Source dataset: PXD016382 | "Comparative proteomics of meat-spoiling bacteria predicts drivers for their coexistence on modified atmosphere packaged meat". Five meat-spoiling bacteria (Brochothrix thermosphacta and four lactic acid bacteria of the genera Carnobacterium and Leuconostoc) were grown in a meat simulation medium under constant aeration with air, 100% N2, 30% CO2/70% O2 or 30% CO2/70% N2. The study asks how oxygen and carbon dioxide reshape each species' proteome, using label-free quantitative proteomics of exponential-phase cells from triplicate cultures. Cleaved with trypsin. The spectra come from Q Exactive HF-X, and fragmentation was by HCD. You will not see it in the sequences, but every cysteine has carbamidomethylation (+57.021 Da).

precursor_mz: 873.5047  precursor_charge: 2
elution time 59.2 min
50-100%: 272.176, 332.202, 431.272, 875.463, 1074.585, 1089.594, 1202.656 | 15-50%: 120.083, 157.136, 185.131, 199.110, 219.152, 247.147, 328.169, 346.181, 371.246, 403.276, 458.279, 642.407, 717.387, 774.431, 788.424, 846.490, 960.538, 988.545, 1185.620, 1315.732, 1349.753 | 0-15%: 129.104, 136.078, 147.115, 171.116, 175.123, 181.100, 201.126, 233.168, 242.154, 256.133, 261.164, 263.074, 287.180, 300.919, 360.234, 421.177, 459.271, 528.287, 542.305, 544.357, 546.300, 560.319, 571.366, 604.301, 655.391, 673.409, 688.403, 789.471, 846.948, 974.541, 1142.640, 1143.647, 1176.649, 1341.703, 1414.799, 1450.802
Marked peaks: 332.202 b3+ | 1202.656 y11+ | 431.272 b4+ | 272.176 y2+ | 1074.585 y10+ | 458.279 y4+ | 1315.732 y12+ | 120.083 imm(F) | 185.131 b2+ | 846.490 y8+ | 960.538 y9+ | 403.276 a4+ | 157.136 a2+ | 219.152 int FV-CO | 247.147 int FV | 1185.620 y11-NH3+ | 371.246 y3+ | 642.407 y6+ | 571.366 y5+ | 175.123 y1+ | 1414.799 y13+ | 544.357 b5+ | 242.154 int IQ | 360.234 int IFV | 789.471 y7+ | 201.126 int IS | 233.168 int IF-CO | 655.391 b6-NH3+ | 261.164 int IF
Ranking:
1. AIFVIQNNGFAISVPR	99%
Modified residues: none
Theoretical neutral mass: 1744.9624 Da
Error: +18.6 ppm
Backbone bonds with an ion: 14 of 15
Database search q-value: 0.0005
Protein: Pyruvate dehydrogenase E1 component subunit alpha (pdhA, A0A1D2LH44)
Residues: 198-213
Observed mass: 1744.995 Da